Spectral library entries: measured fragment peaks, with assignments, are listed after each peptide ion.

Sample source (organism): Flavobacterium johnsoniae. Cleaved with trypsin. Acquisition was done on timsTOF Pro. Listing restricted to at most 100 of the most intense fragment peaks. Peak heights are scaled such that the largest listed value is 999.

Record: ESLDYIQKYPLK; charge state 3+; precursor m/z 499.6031
247.140	278	?
251.104	252	?
262.161	336	?
294.216	156	?
357.242	343	?
357.257	233	y(3)
364.180	271	?
381.175	195	?
388.740	286	y(6)(2+)
390.215	202	?
393.183	133	?
393.447	65	?
427.184	137	b(4)-H2O
427.586	290	?
428.186	221	?
445.782	259	?
450.276	225	?
469.311	320	?
516.785	233	?
526.809	339	y(8)(2+)
533.309	122	YIQK internal
534.308	149	?
537.251	244	?
555.379	236	?
576.819	233	?
584.328	240	y(9)(2+)
584.815	362	?
591.307	278	?
593.304	99	?
639.318	50	?
648.414	114	y(5)
649.334	156	?
673.322	195	?
677.433	271	?
679.372	240	?
715.432	191	?
729.119	92	?
736.401	50	?
736.427	202	?
739.425	160	?
759.470	290	?
776.421	202	?
776.464	999	y(6)
777.485	168	?
792.431	156	?
811.368	164	?
853.529	187	?
889.537	164	y(7)
889.565	111	?
898.509	99	?
1149.642	141	y(9)-H2O
Confidence: very strong

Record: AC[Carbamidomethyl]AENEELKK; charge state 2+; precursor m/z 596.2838
232.072	36	b(2)
303.110	50	b(3)
362.125	18	?
405.199	30	?
480.751	31	y(8)(2+)
482.708	16	?
486.214	33	NEEL internal
517.333	31	y(4)
531.234	33	?
538.169	35	?
551.761	42	y(9)-H2O(2+)
575.937	45	?
587.521	23	?
588.277	40	?
598.290	34	?
612.303	31	?
632.334	17	?
659.221	15	?
668.290	31	?
686.295	23	?
743.353	14	?
760.417	21	y(6)
770.401	21	?
804.275	37	b(7)
815.396	12	?
871.452	31	y(7)-H2O
872.426	37	y(7)-NH3
889.438	45	?
889.467	140	y(7)
917.371	17	b(8)
918.369	23	?
960.332	28	?
960.497	301	y(8)
960.533	20	?
1047.466	29	?
1120.521	315	y(9)
1123.520	26	?
1191.569	999	parent
Confidence: very strong

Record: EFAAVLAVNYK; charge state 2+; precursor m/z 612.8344
211.166	87	?
231.111	52	?
233.089	84	?
234.164	88	?
249.121	327	a(2)
257.160	68	?
259.109	125	b(2)-H2O
302.146	72	?
306.142	85	?
313.183	65	?
327.240	77	?
330.142	167	b(3)-H2O
330.180	57	?
331.150	72	?
333.118	57	?
348.150	232	b(3)
348.236	48	?
349.160	139	?
361.185	79	?
362.230	69	?
377.690	97	?
381.252	88	?
384.226	72	?
389.224	83	?
390.178	69	?
398.182	90	?
401.186	97	b(4)-H2O
402.202	80	?
402.624	80	?
403.187	75	?
403.740	119	y(7)(2+)
407.200	61	y(3)-NH3
419.193	52	b(4)
424.220	75	y(3)
430.266	130	?
431.192	55	?
435.236	52	?
460.250	107	?
462.236	60	?
463.238	68	?
470.234	131	?
472.258	85	?
473.243	96	?
483.289	123	?
490.231	105	?
490.255	63	?
494.740	130	?
500.247	143	b(5)-H2O
523.288	146	y(4)
529.268	47	?
534.249	64	?
536.194	77	?
548.292	65	?
577.295	59	y(5)-NH3
585.297	64	?
591.275	302	?
594.325	910	y(5)
595.307	55	?
597.318	116	?
604.304	56	?
614.833	115	?
623.308	76	?
631.349	91	b(6)
634.239	59	?
644.304	65	?
657.251	79	?
657.364	52	?
662.313	403	?
680.251	75	?
689.359	64	?
707.410	999	y(6)
709.414	411	?
744.372	51	?
746.404	65	?
770.376	96	?
770.398	158	?
771.385	334	?
775.392	405	?
779.915	71	?
782.318	75	?
790.445	57	?
795.439	57	?
803.448	69	?
806.477	365	y(7)
807.487	650	?
850.425	118	?
854.473	68	?
870.471	156	?
877.509	239	y(8)
878.519	256	y(8) M+1
894.522	49	?
904.452	144	?
906.449	55	?
922.470	242	?
948.557	898	y(9)
949.532	65	?
963.450	255	?
983.499	59	?
993.501	69	?
1078.540	55	b(10)
Confidence: very strong

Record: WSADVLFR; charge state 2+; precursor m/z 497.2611
276.126	46	?
283.127	44	?
300.137	11	?
305.155	76	?
316.180	42	y(5)-H2O(2+)
320.149	12	?
322.189	105	y(2)
360.208	44	?
383.132	26	?
383.153	33	?
387.187	39	?
397.149	33	?
398.144	37	?
400.239	19	?
409.212	32	?
415.160	83	?
418.240	28	?
435.270	304	y(3)
443.158	149	?
449.729	40	?
451.272	42	?
460.193	35	?
469.259	24	?
479.745	97	?
490.354	34	?
534.341	369	y(4)
536.103	26	?
607.348	44	?
609.301	38	?
616.334	38	?
631.366	41	?
649.334	21	?
649.368	326	y(5)
659.347	24	?
677.380	20	?
702.379	10	?
702.398	76	y(6)-H2O
703.379	38	y(6)-NH3
720.404	730	y(6)
720.571	14	?
730.389	13	?
747.413	22	?
789.421	46	y(7)-H2O
791.117	13	?
807.219	10	?
807.437	999	y(7)
807.678	21	?
809.465	11	?
817.420	63	?
823.446	24	?
830.390	19	?
846.439	29	?
847.420	46	?
848.437	63	?
850.451	29	?
861.951	21	?
862.444	141	?
905.443	31	?
976.489	154	?
Confidence: very strong